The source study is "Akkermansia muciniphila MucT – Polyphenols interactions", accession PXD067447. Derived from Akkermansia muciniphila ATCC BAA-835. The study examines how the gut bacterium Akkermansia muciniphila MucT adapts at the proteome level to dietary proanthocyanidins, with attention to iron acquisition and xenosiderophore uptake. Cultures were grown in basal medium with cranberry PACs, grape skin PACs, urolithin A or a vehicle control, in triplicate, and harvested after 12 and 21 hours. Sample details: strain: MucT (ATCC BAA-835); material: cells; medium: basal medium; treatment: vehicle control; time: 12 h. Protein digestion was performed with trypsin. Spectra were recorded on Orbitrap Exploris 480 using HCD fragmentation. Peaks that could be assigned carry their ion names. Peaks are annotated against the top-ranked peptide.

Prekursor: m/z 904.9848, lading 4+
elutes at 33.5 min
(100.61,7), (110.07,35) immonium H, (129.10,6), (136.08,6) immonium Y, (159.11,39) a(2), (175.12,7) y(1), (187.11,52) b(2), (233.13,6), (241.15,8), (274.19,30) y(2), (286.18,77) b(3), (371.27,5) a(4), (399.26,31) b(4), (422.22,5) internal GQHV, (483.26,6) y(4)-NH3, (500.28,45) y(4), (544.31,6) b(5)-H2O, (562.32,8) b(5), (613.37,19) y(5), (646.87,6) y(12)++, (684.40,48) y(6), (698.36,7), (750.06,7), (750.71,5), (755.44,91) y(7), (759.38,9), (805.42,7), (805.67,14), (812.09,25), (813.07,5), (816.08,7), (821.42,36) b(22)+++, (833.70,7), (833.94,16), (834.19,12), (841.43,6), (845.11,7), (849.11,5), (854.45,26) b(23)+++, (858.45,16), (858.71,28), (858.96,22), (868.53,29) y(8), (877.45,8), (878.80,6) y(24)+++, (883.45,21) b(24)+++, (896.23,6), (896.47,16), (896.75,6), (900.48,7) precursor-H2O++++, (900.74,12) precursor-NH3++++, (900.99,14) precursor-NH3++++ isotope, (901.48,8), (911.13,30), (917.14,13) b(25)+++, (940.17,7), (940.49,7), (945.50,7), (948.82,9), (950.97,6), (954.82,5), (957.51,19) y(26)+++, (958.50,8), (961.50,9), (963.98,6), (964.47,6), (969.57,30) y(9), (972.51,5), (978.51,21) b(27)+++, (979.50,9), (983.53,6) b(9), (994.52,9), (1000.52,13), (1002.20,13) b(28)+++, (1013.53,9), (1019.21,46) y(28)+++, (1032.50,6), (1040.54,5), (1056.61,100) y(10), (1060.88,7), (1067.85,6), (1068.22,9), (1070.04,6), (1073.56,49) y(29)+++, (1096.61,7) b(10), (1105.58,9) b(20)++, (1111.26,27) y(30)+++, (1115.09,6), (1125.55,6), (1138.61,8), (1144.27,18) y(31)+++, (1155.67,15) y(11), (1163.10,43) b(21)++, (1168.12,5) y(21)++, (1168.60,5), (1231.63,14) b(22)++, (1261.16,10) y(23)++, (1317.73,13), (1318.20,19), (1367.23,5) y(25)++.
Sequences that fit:
1. SVVLYGQHVLGEELTSRQVNDHVSTIAAIPEVR	high, 99%
Modifications: none; Formula: C158H258N46O51; Theoretical neutral mass: 3615.9009 Da; Precursor error: +2.5 ppm; Intensity explained: 68%; Cleavages seen: 21 of 32; Source protein: Cytidylate kinase (cmk, B2UPF4); Position in protein: 75-107; Observed mass: 3615.910 Da; Order not shown by the fragments: S1-V2, G6-Q7, G11-E12, E13-N20, P30-E31